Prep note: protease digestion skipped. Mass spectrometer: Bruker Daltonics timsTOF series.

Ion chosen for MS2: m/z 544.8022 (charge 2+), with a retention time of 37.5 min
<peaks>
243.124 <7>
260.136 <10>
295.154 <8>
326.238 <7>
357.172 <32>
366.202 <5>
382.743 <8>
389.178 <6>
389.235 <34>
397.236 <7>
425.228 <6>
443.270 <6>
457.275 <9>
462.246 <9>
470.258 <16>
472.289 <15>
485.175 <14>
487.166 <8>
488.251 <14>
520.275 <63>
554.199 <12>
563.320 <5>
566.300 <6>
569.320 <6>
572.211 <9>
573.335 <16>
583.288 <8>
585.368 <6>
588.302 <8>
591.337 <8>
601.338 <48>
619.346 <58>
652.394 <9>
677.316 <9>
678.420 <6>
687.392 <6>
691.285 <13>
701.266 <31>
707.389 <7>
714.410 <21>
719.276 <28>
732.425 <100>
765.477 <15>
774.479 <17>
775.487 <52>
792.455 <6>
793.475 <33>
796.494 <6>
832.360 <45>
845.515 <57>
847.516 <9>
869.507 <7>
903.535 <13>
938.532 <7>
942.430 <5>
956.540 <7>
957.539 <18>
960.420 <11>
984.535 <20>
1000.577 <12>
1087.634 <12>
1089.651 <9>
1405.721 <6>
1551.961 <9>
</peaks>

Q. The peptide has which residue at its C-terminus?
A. L/I, leucine or isoleucine.

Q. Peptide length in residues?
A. It contains 9 residues.

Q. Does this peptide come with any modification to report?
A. No.

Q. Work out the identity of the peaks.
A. 389.235 -> y(3) +KEL, 520.275 -> y(4) +M, 619.346 -> y(5) +V, 732.425 -> y(6) +L, 845.515 -> y(7) +I, 357.172 -> b(3) +NEI, 470.258 -> b(4) +L, 569.320 -> b(5) +V, 601.338 -> y(5)-H2O, 714.410 -> y(6)-H2O, 956.540 -> y(8)-H2O, 957.539 -> y(8)-NH3, 260.136 -> MK internal, 326.238 -> ILV internal, 389.178 -> MKE internal, 457.275 -> ILVM internal, 472.289 -> LVMK internal, 488.251 -> VMKE internal

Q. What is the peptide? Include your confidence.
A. NEILVMKEL
Estimated confidence: 99%
Not ruled out: nothing close

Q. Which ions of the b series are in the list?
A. b3, b4 and b5.

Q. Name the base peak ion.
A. m/z 732.425 is y(6): the last 6 residues (LVMKEL), charge 1+.

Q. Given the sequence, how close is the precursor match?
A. The error is -4.5 ppm, given a calculated m/z of 544.8046.

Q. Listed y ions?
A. y3, y4, y5, y6 and y7.